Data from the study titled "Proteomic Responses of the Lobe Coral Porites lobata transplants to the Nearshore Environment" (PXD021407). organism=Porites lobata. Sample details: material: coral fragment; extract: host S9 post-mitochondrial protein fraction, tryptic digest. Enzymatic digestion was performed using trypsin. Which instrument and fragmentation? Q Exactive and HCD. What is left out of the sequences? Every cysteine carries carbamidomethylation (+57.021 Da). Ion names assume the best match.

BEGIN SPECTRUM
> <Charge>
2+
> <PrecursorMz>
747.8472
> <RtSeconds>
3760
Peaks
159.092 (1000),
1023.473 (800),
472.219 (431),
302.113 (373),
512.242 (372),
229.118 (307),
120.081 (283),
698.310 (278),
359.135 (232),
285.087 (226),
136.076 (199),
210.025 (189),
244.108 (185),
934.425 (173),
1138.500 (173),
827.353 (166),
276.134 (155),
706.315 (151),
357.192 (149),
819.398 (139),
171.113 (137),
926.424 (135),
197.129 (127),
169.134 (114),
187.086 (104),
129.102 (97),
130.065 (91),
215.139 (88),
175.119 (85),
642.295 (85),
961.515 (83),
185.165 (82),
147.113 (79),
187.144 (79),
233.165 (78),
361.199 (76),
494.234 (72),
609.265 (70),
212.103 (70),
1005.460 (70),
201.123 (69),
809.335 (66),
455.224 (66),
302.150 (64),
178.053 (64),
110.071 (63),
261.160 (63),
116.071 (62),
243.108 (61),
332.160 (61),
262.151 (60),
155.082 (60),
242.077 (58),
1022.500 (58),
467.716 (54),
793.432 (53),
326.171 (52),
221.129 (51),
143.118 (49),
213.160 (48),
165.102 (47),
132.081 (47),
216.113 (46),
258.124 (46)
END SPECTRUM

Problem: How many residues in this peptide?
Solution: The peptide is 14 residues long.

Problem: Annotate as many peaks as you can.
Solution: {"Imm-H": 110.071, "a2": 143.118, "Imm-W": 159.092, "int(PV-CO)": 169.134, "b2": 171.113, "int(PV)": 197.129, "int(VE-CO)": 201.123, "int(GW-CO)": 216.113, "int(VE)": 229.118, "int(GW)": 244.108, "int(WD)": 302.113, "int(PVE)": 326.171, "b3": 357.192, "int(GWD)": 359.135, "y4": 455.224, "b4": 472.219, "y5-H2O": 494.234, "y5": 512.242, "y7": 698.310, "y8-H2O": 809.335, "y8": 827.353, "y9": 926.424, "y10-H2O": 1005.460, "y10": 1023.473, "y11": 1138.500}

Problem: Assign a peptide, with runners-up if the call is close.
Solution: LGWDPVEGEGHLDA (0.99)

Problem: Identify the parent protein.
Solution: Aminopeptidase (PLOB_00022238, A0ABN8NND9), residues 691 to 704.

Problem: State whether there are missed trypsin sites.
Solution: Missed sites: 0.